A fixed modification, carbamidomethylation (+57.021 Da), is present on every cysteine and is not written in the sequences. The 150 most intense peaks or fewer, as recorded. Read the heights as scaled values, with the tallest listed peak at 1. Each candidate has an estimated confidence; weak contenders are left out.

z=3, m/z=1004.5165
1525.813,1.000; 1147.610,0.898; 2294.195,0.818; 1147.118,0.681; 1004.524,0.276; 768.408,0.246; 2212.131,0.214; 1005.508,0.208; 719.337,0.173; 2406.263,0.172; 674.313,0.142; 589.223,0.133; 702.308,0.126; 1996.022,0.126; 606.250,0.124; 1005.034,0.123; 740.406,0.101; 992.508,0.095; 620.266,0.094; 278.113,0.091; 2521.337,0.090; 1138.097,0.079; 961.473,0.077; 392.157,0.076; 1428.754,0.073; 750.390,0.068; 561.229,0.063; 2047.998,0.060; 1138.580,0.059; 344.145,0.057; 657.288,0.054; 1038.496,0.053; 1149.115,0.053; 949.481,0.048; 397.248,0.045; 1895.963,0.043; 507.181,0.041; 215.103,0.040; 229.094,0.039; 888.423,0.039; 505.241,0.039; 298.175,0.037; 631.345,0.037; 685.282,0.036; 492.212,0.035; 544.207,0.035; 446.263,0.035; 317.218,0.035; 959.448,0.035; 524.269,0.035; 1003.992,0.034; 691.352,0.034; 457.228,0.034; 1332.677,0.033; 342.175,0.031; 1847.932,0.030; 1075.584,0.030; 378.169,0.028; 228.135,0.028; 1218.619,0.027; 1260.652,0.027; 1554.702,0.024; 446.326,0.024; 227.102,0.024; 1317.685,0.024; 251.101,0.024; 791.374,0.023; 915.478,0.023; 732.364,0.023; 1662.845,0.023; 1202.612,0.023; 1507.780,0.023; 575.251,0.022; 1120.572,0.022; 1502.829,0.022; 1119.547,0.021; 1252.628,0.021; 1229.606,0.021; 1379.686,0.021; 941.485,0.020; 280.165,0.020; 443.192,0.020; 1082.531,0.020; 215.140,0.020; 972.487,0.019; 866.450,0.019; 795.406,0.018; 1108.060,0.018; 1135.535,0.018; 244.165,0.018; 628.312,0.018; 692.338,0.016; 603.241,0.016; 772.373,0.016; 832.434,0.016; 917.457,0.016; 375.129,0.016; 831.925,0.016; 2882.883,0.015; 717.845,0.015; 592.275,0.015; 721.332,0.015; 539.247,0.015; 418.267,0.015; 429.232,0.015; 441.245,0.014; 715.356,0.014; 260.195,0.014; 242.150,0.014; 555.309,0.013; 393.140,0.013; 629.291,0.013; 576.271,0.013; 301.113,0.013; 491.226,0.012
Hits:
1) VDYNNIPTVVFSHPPIGTVGLTEDEAVK [firm, 99%]
Mods: none; Theoretical neutral mass: 3010.5288 Da; Mass error: -0.4 ppm; Share of listed intensity explained: 53%; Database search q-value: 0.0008; Protein match: Glutathione reductase, mitochondrial isoform X1 (gsr, A0A8M2BHF6); Position in protein: 384-411; Organism: Danio rerio
Fragment ions: 1525.813: y15 | 1147.610: y22^2 iso1 | 1147.118: y22^2 | 719.337: b6 | 2406.263: y23 | 589.223: b5-17 | 702.308: b6-17 | 1996.022: y19 | 606.250: b5 | 278.113: int. YN | 1138.097: y22-18^2 | 961.473: y9 | 392.157: int. YNN | 1428.754: y14 | 1138.580: y22-17^2 | 507.181: int. DYNN | 215.103: b2 | 229.094: int. NN | 505.241: int. YNNI | 298.175: int. PTV | 631.345: int. PTVVFS | 492.212: b4 | 446.263: y4 | 317.218: y3 | 342.175: int. NNI | 378.169: b3 | 228.135: int. NI | 1218.619: y12 | 1260.652: y24^2 | 1317.685: y25^2 | 791.374: y7 | 1662.845: y16 | 1507.780: y15-18 | 280.165: int. PTV-18 | 215.140: int. LT | 866.450: y17-18^2 | 832.434: y16^2 iso1 | 917.457: b17-17^2 | 831.925: y16^2 | 429.232: y4-17 | 393.140: int. DYN

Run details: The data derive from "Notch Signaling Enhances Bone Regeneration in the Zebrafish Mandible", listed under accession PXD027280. Sample origin: Danio rerio. Homogenized mandible tissue protein (200 µg) digested by FASP with LysC and trypsin, C18 desalted; nanoUPLC 180 min reversed-phase gradient on Q Exactive HF, positive ESI, Top15 data-dependent HCD. Experimental condition: material: regenerating mandible tissue. Cleavage enzyme: trypsin. Instrument: Q Exactive HF. Processing: isotope clusters collapsed and converted to charge 1; other peaks left as measured.